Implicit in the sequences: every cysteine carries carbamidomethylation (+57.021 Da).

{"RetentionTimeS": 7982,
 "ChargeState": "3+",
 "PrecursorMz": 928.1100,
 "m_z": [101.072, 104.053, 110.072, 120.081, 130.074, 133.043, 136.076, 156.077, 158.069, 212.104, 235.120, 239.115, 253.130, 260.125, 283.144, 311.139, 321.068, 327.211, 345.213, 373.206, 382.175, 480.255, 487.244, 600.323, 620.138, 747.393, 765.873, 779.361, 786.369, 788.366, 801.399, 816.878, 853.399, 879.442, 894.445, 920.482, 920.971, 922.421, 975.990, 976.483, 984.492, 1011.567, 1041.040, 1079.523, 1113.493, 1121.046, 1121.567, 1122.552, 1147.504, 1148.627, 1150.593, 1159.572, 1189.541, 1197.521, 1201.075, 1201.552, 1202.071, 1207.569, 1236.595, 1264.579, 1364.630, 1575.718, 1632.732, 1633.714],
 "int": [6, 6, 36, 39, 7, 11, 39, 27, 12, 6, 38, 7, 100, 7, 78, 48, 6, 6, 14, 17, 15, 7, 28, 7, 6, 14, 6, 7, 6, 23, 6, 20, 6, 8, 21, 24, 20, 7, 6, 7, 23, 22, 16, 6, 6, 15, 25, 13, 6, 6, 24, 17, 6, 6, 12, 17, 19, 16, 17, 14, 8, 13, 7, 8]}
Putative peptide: FYACCLQYQEALSHPLALHLNPH (99%)
Modified residues: only the fixed ones | Elemental formula: C126H184N34O34S2 | Mass error: -2.7 ppm | Explained intensity: 56% | Source protein: Nuclear pore complex protein Nup160 (NUP160, Q12769) | Position in protein: 531-553 | Taxon: Homo sapiens
Ion assignments: 101.072 Imm-Q; 110.072 Imm-H; 120.081 Imm-F; 133.043 Imm-C(cam); 136.076 Imm-Y; 156.077 y1; 212.104 internal-NP; 235.120 y2-H2O; 253.130 y2; 283.144 a2; 311.139 b2; 321.068 internal-CC; 382.175 b3; 480.255 y4; 920.482 y16++; 922.421 parent-NH3+++; 975.990 y17-NH3++; 984.492 y17++; 1011.567 y9; 1041.040 y18++; 1121.046 y19++; 1148.627 y10; 1201.075 y20++; 1236.595 y21++

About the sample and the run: Organism(s): Homo sapiens. Conditions of this sample: material: formalin-fixed paraffin-embedded tumor tissue; clinical group: diffuse large B-cell lymphoma; mixed: patient tumor and super-SILAC cell line standard; extract: tryptic peptides, strong anion exchange fractionation. Frag. method: HCD.